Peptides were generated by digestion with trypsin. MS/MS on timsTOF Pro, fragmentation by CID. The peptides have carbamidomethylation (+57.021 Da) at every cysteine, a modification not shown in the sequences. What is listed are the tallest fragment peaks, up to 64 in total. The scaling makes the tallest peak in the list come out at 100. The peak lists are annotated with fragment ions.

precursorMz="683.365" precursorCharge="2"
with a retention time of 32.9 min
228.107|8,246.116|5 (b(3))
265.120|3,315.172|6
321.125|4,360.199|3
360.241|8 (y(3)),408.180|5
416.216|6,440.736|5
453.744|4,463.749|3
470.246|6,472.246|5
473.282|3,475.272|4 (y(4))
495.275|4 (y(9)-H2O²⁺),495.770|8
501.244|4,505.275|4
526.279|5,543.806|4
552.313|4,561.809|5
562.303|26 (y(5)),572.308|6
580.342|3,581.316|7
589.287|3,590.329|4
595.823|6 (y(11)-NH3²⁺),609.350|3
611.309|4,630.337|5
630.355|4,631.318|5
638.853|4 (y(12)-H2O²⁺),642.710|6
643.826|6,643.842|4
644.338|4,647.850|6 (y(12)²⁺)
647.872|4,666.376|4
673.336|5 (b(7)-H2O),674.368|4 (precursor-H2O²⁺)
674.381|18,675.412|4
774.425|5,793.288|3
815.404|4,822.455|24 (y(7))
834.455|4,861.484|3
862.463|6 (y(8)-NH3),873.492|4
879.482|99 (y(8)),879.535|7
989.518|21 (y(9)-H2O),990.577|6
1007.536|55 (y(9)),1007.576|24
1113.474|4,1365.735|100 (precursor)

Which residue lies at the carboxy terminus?
It is arginine (R).

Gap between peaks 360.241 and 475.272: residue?
Measured gap 115.031 versus residue mass 115.027: a match to aspartate (D).

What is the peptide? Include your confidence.
ASSLQGFLSDGKR, 99%

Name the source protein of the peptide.
Protein SWEETIE (SWEETIE, F4HRS2), residues 105 to 117; the same sequence is also encoded elsewhere (other genes: 4).